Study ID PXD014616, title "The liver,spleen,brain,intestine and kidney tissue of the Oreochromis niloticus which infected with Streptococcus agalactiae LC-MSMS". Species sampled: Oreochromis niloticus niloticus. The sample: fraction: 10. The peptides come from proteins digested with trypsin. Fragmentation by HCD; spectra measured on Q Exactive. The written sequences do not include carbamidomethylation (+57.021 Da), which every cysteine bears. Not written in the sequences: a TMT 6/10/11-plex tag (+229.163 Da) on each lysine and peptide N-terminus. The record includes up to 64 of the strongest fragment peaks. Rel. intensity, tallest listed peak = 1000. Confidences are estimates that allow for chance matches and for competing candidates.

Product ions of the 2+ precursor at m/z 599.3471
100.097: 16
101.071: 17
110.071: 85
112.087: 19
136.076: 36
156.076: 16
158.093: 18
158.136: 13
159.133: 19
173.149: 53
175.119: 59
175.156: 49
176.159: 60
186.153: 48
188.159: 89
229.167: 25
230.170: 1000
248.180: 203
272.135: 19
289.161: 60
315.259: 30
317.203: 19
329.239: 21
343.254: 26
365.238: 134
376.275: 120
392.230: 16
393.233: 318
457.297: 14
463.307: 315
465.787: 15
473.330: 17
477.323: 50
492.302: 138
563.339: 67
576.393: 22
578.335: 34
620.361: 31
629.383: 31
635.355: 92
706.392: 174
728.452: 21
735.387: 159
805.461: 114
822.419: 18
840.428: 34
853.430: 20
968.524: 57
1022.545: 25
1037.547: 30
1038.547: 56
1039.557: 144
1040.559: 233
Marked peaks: y1 +K (376.275), y2 +S (463.307), y3 +D (578.335), y4 +G (635.355), y5 +A (706.392), y6 +V (805.461), b1 +Y (393.233), b2 +V (492.302), b3 +A (563.339), b4 +G (620.361), b5 +D (735.387), b6 +S (822.419), a1 (365.238), imm. Y (136.076), cleaved tag (230.170)
Best hit: YVAGDSK - secure
Mass error: -0.9 ppm; Matched intensity: 61%; Cleavages seen: 6 of 6; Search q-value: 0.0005; Cleavage: one end was not made by the enzyme; Stretches of unproven order: none